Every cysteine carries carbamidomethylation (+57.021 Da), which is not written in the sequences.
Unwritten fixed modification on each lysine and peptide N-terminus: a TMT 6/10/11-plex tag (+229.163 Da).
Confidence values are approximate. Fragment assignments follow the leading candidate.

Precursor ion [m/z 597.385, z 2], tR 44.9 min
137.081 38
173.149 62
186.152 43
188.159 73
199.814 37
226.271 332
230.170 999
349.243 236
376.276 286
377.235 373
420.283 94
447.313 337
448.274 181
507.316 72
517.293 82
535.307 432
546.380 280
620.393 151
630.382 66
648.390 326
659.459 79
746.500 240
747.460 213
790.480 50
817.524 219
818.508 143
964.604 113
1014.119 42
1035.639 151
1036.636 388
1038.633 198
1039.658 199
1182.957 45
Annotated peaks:
230.170: intact tag
349.243: a1
376.276: y1
377.235: b1
420.283: a2
447.313: y2
448.274: b2
507.316: a3
517.293: b3-H2O
535.307: b3
546.380: y3
620.393: a4
630.382: b4-H2O
648.390: b4
659.459: y4
746.500: y5
747.460: b5
817.524: y6
818.508: b6
Possible sequences:
- FASIVAK 0.99
Chemical formula: C51[13C]8H98N10[15N]2O13 | Theoretical neutral mass: 1192.7585 Da | Cleavages seen: 6 of 6 | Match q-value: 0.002

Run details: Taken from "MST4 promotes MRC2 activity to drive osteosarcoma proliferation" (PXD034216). The sample derives from Homo sapiens. Sample details: strain: SaOS-2; material: osteosarcoma cells; tmt mix: MST4 overexpression and empty vector control, three replicates each. Protein cleavage by trypsin. Run on Orbitrap Fusion, fragmented with HCD.